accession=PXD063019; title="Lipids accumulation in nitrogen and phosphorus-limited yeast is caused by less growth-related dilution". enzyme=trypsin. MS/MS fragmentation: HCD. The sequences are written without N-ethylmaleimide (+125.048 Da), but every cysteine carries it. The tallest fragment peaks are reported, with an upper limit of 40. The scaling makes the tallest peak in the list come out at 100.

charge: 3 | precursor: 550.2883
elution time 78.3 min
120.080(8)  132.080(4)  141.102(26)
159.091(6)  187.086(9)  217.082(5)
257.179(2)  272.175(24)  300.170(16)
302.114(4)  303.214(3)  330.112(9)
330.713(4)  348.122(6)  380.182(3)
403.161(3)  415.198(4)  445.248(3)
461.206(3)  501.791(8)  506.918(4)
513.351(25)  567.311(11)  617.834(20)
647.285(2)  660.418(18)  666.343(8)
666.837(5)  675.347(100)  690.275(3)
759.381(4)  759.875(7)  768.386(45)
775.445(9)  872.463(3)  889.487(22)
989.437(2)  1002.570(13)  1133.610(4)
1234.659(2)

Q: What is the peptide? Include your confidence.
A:
* LWDTMLNDFPIRK | 0.99

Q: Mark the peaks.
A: Imm-F = 120.080 | Imm-W = 159.091 | internal-DT = 217.082 | y4^2+ = 257.179 | a2 = 272.175 | b2 = 300.170 | internal-WD = 302.114 | y2 = 303.214 | internal-DTM-H2O = 330.112 | y5^2+ = 330.713 | internal-DTM = 348.122 | internal-WDT = 403.161 | b3 = 415.198 | y7^2+ = 445.248 | internal-DTML = 461.206 | y8^2+ = 501.791 | y4 = 513.351 | y9^2+ = 567.311 | y10^2+ = 617.834 | b5 = 647.285 | y5 = 660.418 | y11-H2O^2+ = 666.343 | y11-NH3^2+ = 666.837 | y11^2+ = 675.347 | y12-H2O^2+ = 759.381 | y12-NH3^2+ = 759.875 | y12^2+ = 768.386 | y6 = 775.445 | y7-NH3 = 872.463 | y7 = 889.487 | b8 = 989.437 | y8 = 1002.570 | y9 = 1133.610 | y10 = 1234.659

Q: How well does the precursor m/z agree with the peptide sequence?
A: The computed m/z is 550.2887; the error is therefore -0.7 ppm.

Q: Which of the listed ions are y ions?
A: y2, y4, y5, y6, y7, y8, y9, y10, y11 and y12.

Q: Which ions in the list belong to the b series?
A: b2, b3, b5 and b8.

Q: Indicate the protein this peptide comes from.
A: Peroxin-7 (RHTO0S_21e01420g, A0A061BHQ1, Rhodotorula toruloides), residues 106 to 118 (other genes whose proteins hold it: 2).